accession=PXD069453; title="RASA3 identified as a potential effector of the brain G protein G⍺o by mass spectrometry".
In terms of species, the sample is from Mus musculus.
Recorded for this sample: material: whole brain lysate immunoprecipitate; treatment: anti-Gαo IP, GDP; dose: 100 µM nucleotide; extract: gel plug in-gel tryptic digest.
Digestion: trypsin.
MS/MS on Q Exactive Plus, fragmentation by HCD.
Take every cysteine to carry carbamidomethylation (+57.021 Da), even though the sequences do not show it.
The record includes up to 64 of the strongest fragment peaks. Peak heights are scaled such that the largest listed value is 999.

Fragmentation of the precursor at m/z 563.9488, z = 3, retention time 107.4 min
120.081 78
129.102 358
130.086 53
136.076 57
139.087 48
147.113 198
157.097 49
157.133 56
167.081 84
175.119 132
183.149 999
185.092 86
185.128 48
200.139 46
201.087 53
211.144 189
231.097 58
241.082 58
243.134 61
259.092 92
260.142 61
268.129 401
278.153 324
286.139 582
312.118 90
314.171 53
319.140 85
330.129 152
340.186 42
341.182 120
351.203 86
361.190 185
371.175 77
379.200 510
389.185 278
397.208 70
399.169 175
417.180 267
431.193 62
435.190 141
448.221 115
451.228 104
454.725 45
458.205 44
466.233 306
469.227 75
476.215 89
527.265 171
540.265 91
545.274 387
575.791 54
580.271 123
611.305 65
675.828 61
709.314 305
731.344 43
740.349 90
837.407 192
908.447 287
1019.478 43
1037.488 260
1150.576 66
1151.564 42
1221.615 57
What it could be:
1. (+26)-ALEEALEAKEEFER | medium
Neutral mass: 1688.825 Da
Ions assigned:
m/z 120.08: immonium F
m/z 175.12: y1
m/z 183.15: a2
m/z 211.14: b2
m/z 312.12: int EEA-H2O
m/z 314.17: int EAL
m/z 330.13: int EEA
m/z 340.19: b3
m/z 451.23: y3
m/z 454.73: y7²⁺
m/z 469.23: b4
m/z 540.27: b5
m/z 575.79: y9²⁺
m/z 580.27: y4
m/z 611.31: y10²⁺
m/z 675.83: y11²⁺
m/z 709.31: y5
m/z 731.34: y12-H2O²⁺
m/z 740.35: y12²⁺
m/z 837.41: y6
m/z 908.45: y7
m/z 1019.48: y8-H2O
m/z 1037.49: y8
m/z 1150.58: y9
m/z 1221.62: y10